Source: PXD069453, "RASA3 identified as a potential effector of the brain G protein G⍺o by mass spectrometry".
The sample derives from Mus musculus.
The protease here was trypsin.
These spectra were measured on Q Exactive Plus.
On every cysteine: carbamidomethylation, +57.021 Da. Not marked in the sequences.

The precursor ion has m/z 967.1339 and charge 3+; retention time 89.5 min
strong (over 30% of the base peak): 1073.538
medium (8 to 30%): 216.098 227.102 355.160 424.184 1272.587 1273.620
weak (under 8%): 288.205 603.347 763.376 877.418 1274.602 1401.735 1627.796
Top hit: SQDTTNKPQSNAPEQSLPVNCVSELR (very likely, 90%)
Calculated mass: 2898.3778 Da | Error: +0.7 ppm | Bonds covered: 7 of 25 | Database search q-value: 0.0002 | Source protein: Actin filament-associated protein 1-like 1 (Afap1l1, Q8BZI0) | Protein positions: 717-742 | Taxon: Mus musculus | Stretches of unproven order: S1-Q2, D3-A12, P13-L17, P18-V19, V22-E24, L25-R26
Peak labels:
- y2, 288.205
- y5, 603.347
- y6, 763.376
- y7, 877.418
- y9, 1073.538
- y14, 1627.796
- b2, 216.098
- b12, 1272.587
- PE internal, 227.102
- PEQ internal, 355.160